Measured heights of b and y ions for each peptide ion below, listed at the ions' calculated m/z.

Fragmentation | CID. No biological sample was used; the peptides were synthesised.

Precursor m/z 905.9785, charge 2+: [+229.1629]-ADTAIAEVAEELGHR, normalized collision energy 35
301.207 26 b1
312.178 4 y2
369.199 5 y3
406.206 1 y7++
416.234 93 b2
482.283 36 y4
517.282 29 b3
555.781 1 y10++
588.319 67 b4
611.326 34 y5
612.323 12 y11++
698.365 4 y13++
701.403 82 b5
740.369 32 y6
755.878 7 y14++
772.440 70 b6
811.406 58 y7
818.923 19 b14++
910.474 8 y8
1000.551 41 b8
1039.517 36 y9
1071.588 30 b9
1110.554 99 y10
1200.631 36 b10
1223.638 45 y11
1294.675 32 y12
1329.674 34 b11
1395.723 100 y13
1442.758 12 b12
1499.779 15 b13
1510.750 27 y14
1636.838 30 b14

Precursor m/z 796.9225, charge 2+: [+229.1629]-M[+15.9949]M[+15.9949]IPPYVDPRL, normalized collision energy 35
385.256 100 y3
524.241 1 b2
637.325 7 b3
731.375 5 b10++
956.520 5 y8
1093.562 1 b7
1208.589 99 b8

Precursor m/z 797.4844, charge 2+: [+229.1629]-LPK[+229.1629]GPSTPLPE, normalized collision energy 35
245.113 5 y2
343.254 8 b1
455.250 2 y4
519.839 4 b6++
556.298 5 y5
570.363 16 b7++
618.889 1 b8++
626.361 3 y10++
675.431 100 b9++
723.958 3 b10++
740.383 3 y7
854.586 2 b4
1038.671 1 b6
1139.719 8 b7
1251.715 13 y10
1349.856 6 b9

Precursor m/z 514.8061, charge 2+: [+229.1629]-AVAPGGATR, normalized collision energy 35
175.119 31 y1
202.616 2 y4++
231.127 4 y5++
276.167 5 y2
279.653 3 y6++
301.207 39 b1
315.172 2 y7++
400.276 69 b2
404.225 4 y4
461.247 14 y5
471.313 100 b3
558.299 55 y6
568.366 5 b4
625.387 11 b5
629.337 39 y7
682.409 19 b6
728.405 59 y8
753.446 41 b7
854.493 48 b8

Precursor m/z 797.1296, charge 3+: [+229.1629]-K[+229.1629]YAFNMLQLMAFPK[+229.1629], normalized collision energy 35
376.276 9 y1
473.328 53 y2
541.824 4 b5++
607.344 10 b6++
620.397 26 y3
663.886 14 b7++
691.434 26 y4
727.915 79 b8++
784.930 46 y11++
821.529 2 b3
822.474 20 y5
849.977 51 b10++
885.496 100 b11++
935.559 10 y6
959.030 49 b12++
1063.617 4 y7
1082.640 1 b5
1176.701 1 y8
1213.680 2 b6
1326.764 3 b7

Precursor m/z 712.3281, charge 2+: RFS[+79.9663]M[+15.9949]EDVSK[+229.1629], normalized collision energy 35
304.177 23 b2
309.609 3 b4++
339.205 5 y4++
374.130 6 b5++
376.276 56 y1
403.727 7 y5++
431.644 5 b6++
463.308 40 y2
471.175 12 b3
477.244 12 y6++
524.694 35 b8++
560.743 14 y7++
562.376 100 y3
618.211 97 b4
634.278 46 y8++
677.403 51 y4
747.253 23 b5
806.446 17 y5
862.280 39 b6
953.481 41 y6
961.349 20 b7
1048.380 10 b8
1120.479 21 y7
1267.548 16 y8

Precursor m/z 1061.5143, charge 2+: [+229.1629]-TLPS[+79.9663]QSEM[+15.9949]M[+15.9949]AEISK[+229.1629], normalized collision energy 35
331.218 17 b1
376.276 23 y1
444.302 100 b2
463.308 26 y2
541.355 3 b3
576.392 30 y3
600.296 2 y8++
643.812 4 y9++
705.434 11 y4
708.353 3 b4
776.472 18 y5
791.341 10 y11++
836.412 5 b5
839.867 5 y12++
896.409 6 y13++
923.444 12 b6
1052.486 4 b7
1070.542 4 y7
1199.522 8 b8
1286.617 17 y9
1346.557 1 b9
1414.676 13 y10
1417.594 3 b10
1546.637 4 b11
1581.674 47 y11
1659.721 4 b12
1678.727 33 y12
1746.753 2 b13

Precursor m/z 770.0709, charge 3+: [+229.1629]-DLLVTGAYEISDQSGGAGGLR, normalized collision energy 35
288.203 11 y2
337.683 2 y8++
345.224 28 y3
401.712 4 y9++
402.246 43 y4
458.281 19 b2
459.225 4 y10++
473.283 100 y5
530.305 49 y6
559.283 17 y12++
571.365 30 b3
587.326 94 y7
623.805 4 y13++
670.434 81 b4
674.358 85 y8
705.336 30 y14++
740.855 19 y15++
802.417 17 y9
819.890 15 y17++
828.503 11 b6
869.424 15 y18++
899.540 45 b7
917.444 55 y10
925.966 9 y19++
1004.476 66 y11
1062.603 32 b8
1117.560 13 y12
1191.646 34 b9
1246.602 4 y13
1304.730 36 b10

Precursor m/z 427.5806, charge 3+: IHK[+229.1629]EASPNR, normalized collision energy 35
175.119 2 y1
251.150 29 b2
304.708 27 b3++
369.229 13 b4++
386.215 9 y3
404.748 23 b5++
448.264 9 b6++
473.247 21 y4
515.796 100 y7++
544.284 14 y5
553.811 4 b8++
584.325 5 y8++
673.326 14 y6

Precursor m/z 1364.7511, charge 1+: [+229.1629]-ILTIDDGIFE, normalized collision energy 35
456.338 10 b2
557.386 18 b3
670.470 13 b4
785.497 49 b5
900.524 97 b6
957.545 44 b7
1022.504 2 y9
1070.630 100 b8
1217.698 58 b9

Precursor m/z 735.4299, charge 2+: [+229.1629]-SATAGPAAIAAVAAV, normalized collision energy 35
685.424 50 y8
856.473 50 b8
969.557 100 b9
1111.631 50 b11